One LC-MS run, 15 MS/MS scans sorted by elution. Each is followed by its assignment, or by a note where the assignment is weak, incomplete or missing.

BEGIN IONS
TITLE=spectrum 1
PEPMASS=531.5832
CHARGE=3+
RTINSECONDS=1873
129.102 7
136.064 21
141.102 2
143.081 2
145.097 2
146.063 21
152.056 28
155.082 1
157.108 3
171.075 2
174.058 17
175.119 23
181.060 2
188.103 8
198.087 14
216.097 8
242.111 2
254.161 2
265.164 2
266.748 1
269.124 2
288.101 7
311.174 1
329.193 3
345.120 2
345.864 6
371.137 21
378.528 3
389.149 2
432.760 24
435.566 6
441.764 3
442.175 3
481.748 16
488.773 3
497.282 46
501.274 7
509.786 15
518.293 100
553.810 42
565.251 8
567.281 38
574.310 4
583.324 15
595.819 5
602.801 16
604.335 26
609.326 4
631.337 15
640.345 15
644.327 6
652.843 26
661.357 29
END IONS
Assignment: (ac)-MNTAPSRPS(ph)PTRR
Match probability: 0.85
Runners-up: (ac)-MNTAPS(ph)RPSPTRR (prob. 0.05); (ac)-MNTAPSRPSPT(ph)RR (prob. 0.05)
The doubt is over which residue is modified.
Modified residues: acetylation on the N-terminus and phosphorylation on S9; Elemental formula: C61H106N23O23PS; Cleavages seen: 6 of 12; Source protein: Nuclear receptor coactivator 5 (NCOA5, Q9HCD5); Measured neutral mass: 1591.728 Da
Fragment matches (top candidate):
175.12,y1
265.16,y4 2+
567.28,y9 2+
602.80,y10 2+
174.06,b1
288.10,b2
389.15,b3
157.11,y1-H2O
518.29,y9-H3PO4 2+
553.81,y10-H3PO4 2+
604.34,y11-H3PO4 2+
661.36,y12-H3PO4 2+
371.14,b3-H2O
442.18,b4-H2O
146.06,a1
188.10,internal NT-CO
198.09,internal NT-H2O
216.10,internal NT
254.16,internal RP

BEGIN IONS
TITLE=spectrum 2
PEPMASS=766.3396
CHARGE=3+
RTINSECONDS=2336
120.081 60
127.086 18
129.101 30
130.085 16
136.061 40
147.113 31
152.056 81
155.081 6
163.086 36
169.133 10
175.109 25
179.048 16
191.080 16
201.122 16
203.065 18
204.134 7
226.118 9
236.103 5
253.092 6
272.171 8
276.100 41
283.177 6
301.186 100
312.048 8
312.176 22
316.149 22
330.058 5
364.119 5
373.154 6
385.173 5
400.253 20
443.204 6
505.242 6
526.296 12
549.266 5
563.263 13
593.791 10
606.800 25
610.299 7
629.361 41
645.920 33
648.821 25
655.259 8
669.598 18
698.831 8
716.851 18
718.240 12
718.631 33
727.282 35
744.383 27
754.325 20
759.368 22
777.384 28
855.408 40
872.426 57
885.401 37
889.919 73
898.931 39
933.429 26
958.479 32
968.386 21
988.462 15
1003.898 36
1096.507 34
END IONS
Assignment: SDLSSSS(ph)GSLSLSHGSSSLEHR
Match probability: 0.50
Runners-up: SDLSSS(ph)SGSLSLSHGSSSLEHR (prob. 0.35); something unlisted (prob. 0.15)
The doubt is over which residue is modified.
Source protein: Rho guanine nucleotide exchange factor 10 (ARHGEF10, O15013); Measured neutral mass: 2295.997 Da
Fragment matches (top candidate):
312.18,y2
872.43,y8
505.24,y9 2+
1096.51,y10
648.82,y12 2+
777.38,y15 2+
203.07,b2
316.15,b3
898.93,y18-H3PO4 2+
385.17,b4-H2O

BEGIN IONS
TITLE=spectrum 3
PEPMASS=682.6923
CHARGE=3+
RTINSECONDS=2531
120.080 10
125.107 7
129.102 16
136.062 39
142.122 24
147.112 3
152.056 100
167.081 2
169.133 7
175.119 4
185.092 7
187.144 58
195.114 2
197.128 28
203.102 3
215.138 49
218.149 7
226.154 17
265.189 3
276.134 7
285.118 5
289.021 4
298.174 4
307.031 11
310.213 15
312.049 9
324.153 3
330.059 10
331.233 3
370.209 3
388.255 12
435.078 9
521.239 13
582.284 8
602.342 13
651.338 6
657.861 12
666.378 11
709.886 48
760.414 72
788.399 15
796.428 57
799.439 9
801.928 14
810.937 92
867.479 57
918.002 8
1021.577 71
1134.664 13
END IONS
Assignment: LTLTTSQS(ph)LPKPSSHGLAK
Match probability: 0.98
Runners-up: none close
Modified residues: phosphorylation on S8; Elemental formula: C86H149N24O31P; Cleavages seen: 9 of 18; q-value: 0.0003; Source protein: Hyccin (HYCC1, Q9BYI3); Measured neutral mass: 2045.055 Da
Fragment matches:
147.11,y1
218.15,y2
331.23,y3
388.26,y4
796.43,y8
1021.58,y10
1134.66,y11
651.34,y12 2+
215.14,b2
129.10,y1-H2O
602.34,y12-H3PO4 2+
666.38,y13-H3PO4 2+
709.89,y14-H3PO4 2+
760.41,y15-H3PO4 2+
810.94,y16-H3PO4 2+
867.48,y17-H3PO4 2+
918.00,y18-H3PO4 2+
197.13,b2-H2O
310.21,b3-H2O
187.14,a2
167.08,internal PS-H2O
185.09,internal PS
203.10,internal TT
226.15,internal PK

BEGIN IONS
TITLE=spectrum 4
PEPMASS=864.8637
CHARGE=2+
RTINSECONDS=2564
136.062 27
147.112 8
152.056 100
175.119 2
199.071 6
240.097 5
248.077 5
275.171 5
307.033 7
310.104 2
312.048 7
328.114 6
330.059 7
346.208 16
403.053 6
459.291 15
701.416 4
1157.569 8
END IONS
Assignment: ESEQES(ph)EEEILAQK
Match probability: 0.60
Runners-up: ES(ph)EQESEEEILAQK (prob. 0.25)
The doubt is over which residue is modified.
Source protein: HIRA-interacting protein 3 (HIRIP3, Q9BW71); Measured neutral mass: 1727.713 Da
Fragment matches (top candidate):
147.11,y1
275.17,y2
346.21,y3
459.29,y4
701.42,y6
1157.57,y10-H3PO4
199.07,b2-H2O
328.11,b3-H2O

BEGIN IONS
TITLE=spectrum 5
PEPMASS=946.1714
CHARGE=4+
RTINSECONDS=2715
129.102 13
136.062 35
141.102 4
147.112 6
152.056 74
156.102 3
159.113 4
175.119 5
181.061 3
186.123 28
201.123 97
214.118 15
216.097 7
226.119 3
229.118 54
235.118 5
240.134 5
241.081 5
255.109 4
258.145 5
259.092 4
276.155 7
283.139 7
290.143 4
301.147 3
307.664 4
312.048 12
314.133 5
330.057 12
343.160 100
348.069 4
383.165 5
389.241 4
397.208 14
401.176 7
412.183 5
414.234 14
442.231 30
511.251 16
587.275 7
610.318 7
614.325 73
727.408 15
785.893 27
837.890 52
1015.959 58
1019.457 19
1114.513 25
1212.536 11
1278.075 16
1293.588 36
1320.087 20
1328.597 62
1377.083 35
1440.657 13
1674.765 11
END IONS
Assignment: DINVSVGSQQPDTKDS(ph)PVC(cam)PHFTTNGNENSSIEK
Match probability: 0.75
Runners-up: DINVSVGSQQPDT(ph)KDSPVC(cam)PHFTTNGNENSSIEK (prob. 0.10); something unlisted (prob. 0.15)
The doubt is over which residue is modified.
Source protein: Lipopolysaccharide-responsive and beige-like anchor protein (LRBA, P50851); Measured neutral mass: 3780.656 Da
Fragment matches (top candidate):
147.11,y1
276.16,y2
389.24,y3
1293.59,y12
1440.66,y13
1674.77,y15
837.89,y15 2+
1015.96,y18 2+
229.12,b2
343.16,b3
442.23,b4
1212.54,b33 3+
129.10,y1-H2O
258.15,y2-H2O
1328.60,y24-H3PO4 2+
511.25,b5-H2O
610.32,b6-H2O
201.12,a2
414.23,a4
186.12,internal NV-CO
214.12,internal NV
216.10,internal SQ
226.12,internal QP
235.12,internal PH
314.13,internal PDT
401.18,internal GSQQ

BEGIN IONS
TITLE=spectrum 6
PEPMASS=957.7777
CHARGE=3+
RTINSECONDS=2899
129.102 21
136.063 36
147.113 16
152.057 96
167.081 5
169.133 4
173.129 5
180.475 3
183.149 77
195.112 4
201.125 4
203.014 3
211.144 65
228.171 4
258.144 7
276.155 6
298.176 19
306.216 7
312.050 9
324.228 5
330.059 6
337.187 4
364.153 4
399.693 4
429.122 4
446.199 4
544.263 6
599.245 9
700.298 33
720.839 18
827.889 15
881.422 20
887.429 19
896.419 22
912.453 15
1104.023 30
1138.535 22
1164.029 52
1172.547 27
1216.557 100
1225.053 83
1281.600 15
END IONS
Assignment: LPISSS(ph)TSNLHVDREQDVITC(cam)YEK
Match probability: 0.75
Runners-up: LPIS(ph)SSTSNLHVDREQDVITC(cam)YEK (prob. 0.10); LPISS(ph)STSNLHVDREQDVITC(cam)YEK (prob. 0.05)
The doubt is over which residue is modified.
Source protein: Tetratricopeptide repeat protein 7B (TTC7B, Q86TV6); Measured neutral mass: 2870.311 Da
Fragment matches (top candidate):
147.11,y1
276.16,y2
599.25,y4
700.30,y5
912.45,y7
720.84,y11 2+
827.89,y13 2+
896.42,y14 2+
1104.02,y18 2+
211.14,b2
324.23,b3
129.10,y1-H2O
258.14,y2-H2O
1138.54,y19-H3PO4 2+
306.22,b3-H2O
183.15,a2
173.13,internal IS-CO
201.13,internal IS
298.18,internal PIS

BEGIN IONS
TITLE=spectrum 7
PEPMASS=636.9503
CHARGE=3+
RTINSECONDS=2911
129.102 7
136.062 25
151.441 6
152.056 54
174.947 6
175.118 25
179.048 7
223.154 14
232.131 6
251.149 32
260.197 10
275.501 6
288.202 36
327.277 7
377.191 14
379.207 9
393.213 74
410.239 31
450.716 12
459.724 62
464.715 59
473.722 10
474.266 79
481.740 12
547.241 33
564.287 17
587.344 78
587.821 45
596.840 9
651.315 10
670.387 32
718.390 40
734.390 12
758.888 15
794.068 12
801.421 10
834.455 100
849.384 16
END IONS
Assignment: HLQQGSES(ph)PM(ox)MIGELR
Match probability: 0.80
Runners-up: HLQQGS(ph)ESPM(ox)MIGELR (prob. 0.10); HLQQGSES(ph)PMM(ox)IGELR (prob. 0.05)
The doubt is over which residue is modified.
Source protein: Ubiquitin carboxyl-terminal hydrolase 24 (USP24, Q9UPU5); Measured neutral mass: 1907.829 Da
Fragment matches (top candidate):
175.12,y1
288.20,y2
474.27,y4
587.34,y5
718.39,y6
481.74,y8 2+
251.15,b2
379.21,b3
564.29,b5
651.32,b6
801.42,y7-CH4SO
849.38,b8-H3PO4
473.72,b9-H3PO4 2+
547.24,b10-H3PO4 2+
223.15,a2

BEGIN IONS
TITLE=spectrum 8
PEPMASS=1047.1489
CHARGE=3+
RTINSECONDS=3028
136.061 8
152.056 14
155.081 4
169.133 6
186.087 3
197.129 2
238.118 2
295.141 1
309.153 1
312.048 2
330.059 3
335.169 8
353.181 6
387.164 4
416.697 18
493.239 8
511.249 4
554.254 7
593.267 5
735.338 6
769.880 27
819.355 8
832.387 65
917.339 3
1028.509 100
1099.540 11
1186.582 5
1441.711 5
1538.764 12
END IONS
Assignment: GQASS(ph)PTPEPGVGAGDLPGPTSAPVPSGSQSGGR
Match probability: 0.35
Runners-up: GQASSPT(ph)PEPGVGAGDLPGPTSAPVPSGSQSGGR (prob. 0.15); GQAS(ph)SPTPEPGVGAGDLPGPTSAPVPSGSQSGGR (prob. 0.10); something unlisted (prob. 0.40)
The doubt is over which residue is modified.
Measured neutral mass: 3138.425 Da
Fragment matches (top candidate):
735.34,y8
832.39,y9
416.70,y9 2+
1028.51,y11
1099.54,y12
1186.58,y13
1441.71,y16
1538.76,y17
769.88,y17 2+
186.09,b2
917.34,b9-H2O
155.08,internal PG
169.13,internal PV-CO
197.13,internal PV
353.18,internal PGPT
511.25,internal PGPTSA

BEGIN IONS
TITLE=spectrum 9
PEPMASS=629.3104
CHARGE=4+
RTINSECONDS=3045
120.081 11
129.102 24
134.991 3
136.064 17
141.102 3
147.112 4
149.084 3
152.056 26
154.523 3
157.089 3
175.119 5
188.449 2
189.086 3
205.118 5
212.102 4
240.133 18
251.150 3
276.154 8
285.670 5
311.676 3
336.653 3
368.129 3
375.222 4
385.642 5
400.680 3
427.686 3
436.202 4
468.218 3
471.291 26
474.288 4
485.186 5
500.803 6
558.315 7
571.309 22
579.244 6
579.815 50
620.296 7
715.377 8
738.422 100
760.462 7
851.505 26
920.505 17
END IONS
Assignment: KS(ph)PTM(ox)EQAVQTASAHLPAPAAVGR
Match probability: 0.80
Runners-up: KSPT(ph)M(ox)EQAVQTASAHLPAPAAVGR (prob. 0.10)
The doubt is over which residue is modified.
Source protein: Protein LSM14 homolog A (LSM14A, Q8ND56); Measured neutral mass: 2513.212 Da
Fragment matches (top candidate):
175.12,y1
285.67,y6 2+
738.42,y8
851.51,y9
385.64,b6 2+
485.19,b8 2+
715.38,y15-NH3 2+
336.65,b6-H3PO4 2+
400.68,b7-H3PO4 2+
436.20,b8-H3PO4 2+
240.13,internal APA

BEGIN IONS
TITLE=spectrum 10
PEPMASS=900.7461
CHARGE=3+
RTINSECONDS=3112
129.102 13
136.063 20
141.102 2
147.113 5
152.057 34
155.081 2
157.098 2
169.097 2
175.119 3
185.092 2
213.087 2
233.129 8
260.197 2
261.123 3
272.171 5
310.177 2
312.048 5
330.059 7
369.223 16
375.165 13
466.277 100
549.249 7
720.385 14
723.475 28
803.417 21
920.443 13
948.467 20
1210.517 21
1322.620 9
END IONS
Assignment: VKEEGYELPYNPATDDY(ph)AVPPPR
Match probability: 0.75
Runners-up: VKEEGYELPYNPAT(ph)DDYAVPPPR (prob. 0.15)
The doubt is over which residue is modified.
Source protein: Docking protein 1 (DOK1, Q99704); Measured neutral mass: 2699.216 Da
Fragment matches (top candidate):
175.12,y1
272.17,y2
369.22,y3
466.28,y4
1210.52,y10
948.47,b8
1322.62,b11
141.10,internal PA-CO
169.10,internal PA
233.13,internal PY-CO
261.12,internal PY
375.17,internal PYN

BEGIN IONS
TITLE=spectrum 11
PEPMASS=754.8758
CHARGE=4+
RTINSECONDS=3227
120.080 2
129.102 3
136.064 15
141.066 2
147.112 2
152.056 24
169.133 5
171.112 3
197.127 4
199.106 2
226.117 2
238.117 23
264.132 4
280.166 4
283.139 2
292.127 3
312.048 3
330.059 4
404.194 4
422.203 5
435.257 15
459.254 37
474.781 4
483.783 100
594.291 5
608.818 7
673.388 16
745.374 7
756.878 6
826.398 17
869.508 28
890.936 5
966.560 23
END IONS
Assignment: S(ph)APTTLYLVHTDHAYQATPPVTIPGSAK
Match probability: 0.70
Runners-up: SAPTT(ph)LYLVHTDHAYQATPPVTIPGSAK (prob. 0.05); SAPT(ph)TLYLVHTDHAYQATPPVTIPGSAK (prob. 0.05); something unlisted (prob. 0.20)
The doubt is over which residue is modified.
Source protein: Zinc finger protein 704 (ZNF704, Q6ZNC4); Measured neutral mass: 3015.474 Da
Fragment matches (top candidate):
147.11,y1
459.25,y5
673.39,y7
869.51,y9
435.26,y9 2+
966.56,y10
483.78,y10 2+
129.10,y1-H2O
474.78,y10-H2O 2+
141.07,b2-H3PO4
238.12,b3-H3PO4
745.37,b14-H3PO4 2+
890.94,b16-H3PO4 2+
169.13,internal PV-CO
171.11,internal PT-CO
197.13,internal PV
199.11,internal PT
264.13,internal YQ-CO
292.13,internal YQ

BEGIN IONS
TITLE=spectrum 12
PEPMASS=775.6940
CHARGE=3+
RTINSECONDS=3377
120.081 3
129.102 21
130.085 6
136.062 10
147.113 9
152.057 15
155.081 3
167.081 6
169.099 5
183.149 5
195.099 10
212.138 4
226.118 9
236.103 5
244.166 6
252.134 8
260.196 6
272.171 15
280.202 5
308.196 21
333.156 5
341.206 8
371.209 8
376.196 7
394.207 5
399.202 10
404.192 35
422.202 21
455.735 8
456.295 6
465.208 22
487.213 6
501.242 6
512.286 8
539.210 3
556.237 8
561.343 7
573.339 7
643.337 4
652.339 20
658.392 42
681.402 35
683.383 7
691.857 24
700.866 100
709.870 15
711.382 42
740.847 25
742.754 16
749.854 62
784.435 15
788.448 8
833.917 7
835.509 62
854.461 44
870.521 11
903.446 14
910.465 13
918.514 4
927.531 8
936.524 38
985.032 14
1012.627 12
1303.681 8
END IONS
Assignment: SS(ph)PPAPPLPPGSGS(ph)PGTPQALPR
Match probability: 0.55
Runners-up: S(ph)SPPAPPLPPGSGS(ph)PGTPQALPR (prob. 0.20); SS(ph)PPAPPLPPGS(ph)GSPGTPQALPR (prob. 0.10); something unlisted (prob. 0.15)
The doubt is over which residue is modified.
Source protein: SH3 domain-binding protein 1 (SH3BP1, Q9Y3L3); Measured neutral mass: 2324.060 Da
Fragment matches (top candidate):
272.17,y2
456.30,y4
681.40,y6
341.21,y6 2+
936.52,y9
749.85,y15 2+
903.45,y18 2+
918.51,y9-H2O
1303.68,y14-H3PO4
652.34,y14-H3PO4 2+
700.87,y15-H3PO4 2+
740.85,y15-H2O 2+
854.46,y18-H3PO4 2+
422.20,b5-H3PO4
155.08,internal PG
169.10,internal PA
226.12,internal PQ
252.13,internal PPG
308.20,internal PPL
573.34,internal PPAPPL

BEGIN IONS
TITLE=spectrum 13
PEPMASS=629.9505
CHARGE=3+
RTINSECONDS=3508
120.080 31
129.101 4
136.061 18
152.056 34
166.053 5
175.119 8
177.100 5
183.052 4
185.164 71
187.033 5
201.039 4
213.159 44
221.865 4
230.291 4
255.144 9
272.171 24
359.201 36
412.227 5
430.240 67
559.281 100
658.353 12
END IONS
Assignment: VLLGFSSDES(ph)DVEASPR
Match probability: 0.55
Runners-up: VLLGFS(ph)SDESDVEASPR (prob. 0.15); VLLGFSS(ph)DESDVEASPR (prob. 0.15)
The doubt is over which residue is modified.
Source protein: Inner nuclear membrane protein Man1 (LEMD3, Q9Y2U8); Measured neutral mass: 1886.830 Da
Fragment matches (top candidate):
175.12,y1
272.17,y2
359.20,y3
430.24,y4
559.28,y5
658.35,y6
213.16,b2
255.14,y2-NH3
412.23,y4-H2O
185.16,a2
120.08,F immonium

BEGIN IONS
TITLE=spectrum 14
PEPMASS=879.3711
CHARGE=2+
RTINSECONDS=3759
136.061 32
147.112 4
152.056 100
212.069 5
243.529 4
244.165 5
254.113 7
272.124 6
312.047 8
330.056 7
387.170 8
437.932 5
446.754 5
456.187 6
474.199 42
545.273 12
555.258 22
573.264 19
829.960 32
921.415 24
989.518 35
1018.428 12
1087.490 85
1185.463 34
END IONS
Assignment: SPSMAVPS(ph)PGWVAS(ph)PK
Match probability: 0.90
Runners-up: none close
Modified residues: phosphorylation on S8 and phosphorylation on S14; Elemental formula: C72H114N18O27P2S; Cleavages seen: 6 of 15; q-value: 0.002; Source protein: B-cell CLL/lymphoma 9-like protein (BCL9L, Q86UU0); Measured neutral mass: 1756.728 Da
Fragment matches:
147.11,y1
244.17,y2
921.42,y8
1185.46,y10
272.12,b3
474.20,b5
573.26,b6
1087.49,y10-H3PO4
254.11,b3-H2O
456.19,b5-H2O
555.26,b6-H2O
545.27,a6
387.17,internal PSMA

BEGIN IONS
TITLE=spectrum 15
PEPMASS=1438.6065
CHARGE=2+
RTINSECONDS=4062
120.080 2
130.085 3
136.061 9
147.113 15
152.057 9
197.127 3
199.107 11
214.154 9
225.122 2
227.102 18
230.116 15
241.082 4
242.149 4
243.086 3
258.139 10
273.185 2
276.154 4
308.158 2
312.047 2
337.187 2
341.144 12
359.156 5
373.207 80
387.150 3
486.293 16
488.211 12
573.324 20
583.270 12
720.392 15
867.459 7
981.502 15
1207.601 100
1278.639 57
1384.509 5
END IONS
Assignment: QITQEEDDS(ph)DEEVAPENFFSLPEK
Match probability: 0.75
Runners-up: QIT(ph)QEEDDSDEEVAPENFFSLPEK (prob. 0.15)
The doubt is over which residue is modified.
Source protein: Proline-rich protein PRCC (PRCC, Q92733); Measured neutral mass: 2875.198 Da
Fragment matches (top candidate):
147.11,y1
276.15,y2
373.21,y3
486.29,y4
573.32,y5
720.39,y6
867.46,y7
981.50,y8
1207.60,y10
1278.64,y11
242.15,b2
130.09,y1-NH3
225.12,b2-NH3
583.27,b5-NH3
214.15,a2
199.11,internal PE-CO
227.10,internal PE
341.14,internal PEN
359.16,internal TQE
387.15,internal QEE
488.21,internal PENF
120.08,F immonium

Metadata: Material from Homo sapiens was analysed. The sample: material: cancer cell line. The sample was digested using trypsin. Measured on Q Exactive Plus.